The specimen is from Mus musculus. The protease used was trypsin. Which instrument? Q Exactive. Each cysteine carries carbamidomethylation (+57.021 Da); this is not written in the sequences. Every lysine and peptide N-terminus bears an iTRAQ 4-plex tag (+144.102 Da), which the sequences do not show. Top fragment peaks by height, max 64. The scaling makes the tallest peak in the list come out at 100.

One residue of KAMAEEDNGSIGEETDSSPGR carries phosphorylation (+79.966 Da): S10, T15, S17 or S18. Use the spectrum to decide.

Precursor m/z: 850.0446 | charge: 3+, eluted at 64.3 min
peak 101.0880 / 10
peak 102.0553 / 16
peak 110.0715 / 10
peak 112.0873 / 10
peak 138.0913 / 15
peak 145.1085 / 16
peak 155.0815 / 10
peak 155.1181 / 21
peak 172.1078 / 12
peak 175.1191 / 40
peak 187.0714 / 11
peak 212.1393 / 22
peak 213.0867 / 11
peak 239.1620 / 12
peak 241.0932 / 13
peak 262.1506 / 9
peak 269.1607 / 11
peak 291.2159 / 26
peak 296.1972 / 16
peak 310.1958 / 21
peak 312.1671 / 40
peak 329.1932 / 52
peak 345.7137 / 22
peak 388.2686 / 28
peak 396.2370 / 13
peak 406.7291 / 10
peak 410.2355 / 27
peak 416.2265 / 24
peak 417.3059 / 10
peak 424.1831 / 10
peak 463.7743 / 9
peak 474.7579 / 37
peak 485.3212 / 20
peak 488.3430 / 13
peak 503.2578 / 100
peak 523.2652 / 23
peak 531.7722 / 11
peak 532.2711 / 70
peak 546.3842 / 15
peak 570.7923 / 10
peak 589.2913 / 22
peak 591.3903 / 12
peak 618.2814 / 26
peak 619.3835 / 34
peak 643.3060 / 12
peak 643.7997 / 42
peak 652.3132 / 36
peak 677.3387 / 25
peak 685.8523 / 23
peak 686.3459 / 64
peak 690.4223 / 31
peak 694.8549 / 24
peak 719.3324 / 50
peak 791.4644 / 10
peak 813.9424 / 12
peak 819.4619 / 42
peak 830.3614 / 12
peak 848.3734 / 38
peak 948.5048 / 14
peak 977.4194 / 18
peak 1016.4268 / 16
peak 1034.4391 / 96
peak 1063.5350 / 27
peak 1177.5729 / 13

The peptide is KAMAEEDNGS[Phospho]IGEETDSSPGR, with the modification on S10. The observation of y7+ at 719.3324, y8+ at 848.3734 and y10+ at 1034.4391 is consistent with S10 and inconsistent with T15. It is S10, and not S17, that fits y5+ at 503.2578, y7+ at 719.3324 and y10+ at 1034.4391. When tested against y5+ at 503.2578, y7+ at 719.3324 and y10+ at 1034.4391, the placement at S10 holds and the placement at S18 does not.

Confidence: 0.99
Ion assignments: Imm-E = 102.0553; Imm-R-NH3 = 112.0873; tag ion = 145.1085; internal PG = 155.0815; y1+ = 175.1191; internal GE = 187.0714; b3++ = 310.1958; y3-NH3+ = 312.1671; y3+ = 329.1932; b4++ = 345.7137; b5++ = 410.2355; y4+ = 416.2265; b1+ = 417.3059; b6++ = 474.7579; b2+ = 488.3430; y5+ = 503.2578; b7-H2O++ = 523.2652; b7++ = 532.2711; b8++ = 589.2913; a3+ = 591.3903; y6+ = 618.2814; b3+ = 619.3835; b10-H3PO4++ = 652.3132; b4+ = 690.4223; y7+ = 719.3324; a5+ = 791.4644; b5+ = 819.4619; y8-H2O+ = 830.3614; y8+ = 848.3734; b6+ = 948.5048; y9+ = 977.4194; y10-H2O+ = 1016.4268; y10+ = 1034.4391; b7+ = 1063.5350; b8+ = 1177.5729